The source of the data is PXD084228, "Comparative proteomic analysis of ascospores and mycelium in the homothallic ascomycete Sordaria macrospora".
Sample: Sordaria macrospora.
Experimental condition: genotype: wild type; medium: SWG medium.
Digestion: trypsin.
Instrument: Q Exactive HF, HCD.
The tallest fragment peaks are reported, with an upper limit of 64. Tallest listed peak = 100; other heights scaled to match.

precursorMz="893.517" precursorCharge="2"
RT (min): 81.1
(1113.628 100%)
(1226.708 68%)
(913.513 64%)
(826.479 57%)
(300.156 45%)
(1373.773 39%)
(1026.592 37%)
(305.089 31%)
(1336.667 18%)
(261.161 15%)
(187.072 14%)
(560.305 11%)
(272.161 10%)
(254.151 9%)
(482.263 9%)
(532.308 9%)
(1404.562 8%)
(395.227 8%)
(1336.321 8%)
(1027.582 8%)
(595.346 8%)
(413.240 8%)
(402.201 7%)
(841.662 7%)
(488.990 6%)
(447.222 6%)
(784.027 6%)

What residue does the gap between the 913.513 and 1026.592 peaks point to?
The observed gap, 113.079, agrees with the residue mass of leucine or isoleucine (L/I), 113.084.

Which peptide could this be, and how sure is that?
EGILFLSISPGLVEVGR - 90%

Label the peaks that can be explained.
187.072 (b2) | 261.161 (internal-LF) | 272.161 (a3) | 300.156 (b3) | 395.227 (b4-H2O) | 413.240 (b4) | 560.305 (b5) | 595.346 (internal-PGLVEV) | 826.479 (y8) | 913.513 (y9) | 1026.592 (y10) | 1113.628 (y11) | 1226.708 (y12) | 1373.773 (y13)

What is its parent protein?
Short chain dehydrogenase (SMACR_01191, A0A8S8ZXZ9), residues 190 to 206.

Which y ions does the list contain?
y8, y9, y10, y11, y12 and y13.

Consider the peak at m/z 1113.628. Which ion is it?
The peak at m/z 1113.628 belongs to y11, i.e. the last 11 residues (SISPGLVEVGR), charge 1+.